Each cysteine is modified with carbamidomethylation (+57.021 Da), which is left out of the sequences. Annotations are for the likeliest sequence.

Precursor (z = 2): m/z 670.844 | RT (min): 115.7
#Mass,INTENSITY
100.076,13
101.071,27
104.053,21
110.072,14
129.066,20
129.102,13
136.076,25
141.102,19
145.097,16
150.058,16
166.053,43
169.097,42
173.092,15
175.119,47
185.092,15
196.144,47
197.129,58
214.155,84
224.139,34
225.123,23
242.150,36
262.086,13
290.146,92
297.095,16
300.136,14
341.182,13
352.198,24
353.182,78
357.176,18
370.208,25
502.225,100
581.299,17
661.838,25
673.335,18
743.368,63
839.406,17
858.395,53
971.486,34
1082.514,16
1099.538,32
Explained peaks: a1 (101.071); int. AG (129.066); y1 (175.119); a2 (214.155); b2-H2O (224.139); b2-NH3 (225.123); b2 (242.150); y2 (290.146); b3-H2O (352.198); b3-NH3 (353.182); int. QLD (357.176); b3 (370.208); y4 (502.225); b5-NH3 (581.299); prec-H2O^2 (661.838); y7 (743.368); y8 (858.395); y9 (971.486); y10-NH3 (1082.514); y10 (1099.538)
Proposed peptides:
- QIQLDAGIPN(deam)DR | 99%
Formula: C56H93N17O21 | Monoisotopic mass: 1339.6732 Da | Bond coverage: 7 of 11 | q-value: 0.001

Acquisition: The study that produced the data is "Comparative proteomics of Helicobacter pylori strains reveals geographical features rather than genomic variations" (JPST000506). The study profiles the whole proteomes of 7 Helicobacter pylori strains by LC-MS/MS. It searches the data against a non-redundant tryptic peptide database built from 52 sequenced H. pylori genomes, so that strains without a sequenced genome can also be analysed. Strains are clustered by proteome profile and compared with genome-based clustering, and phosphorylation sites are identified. The sample: organism: Helicobacter pylori. For digestion, trypsin was used.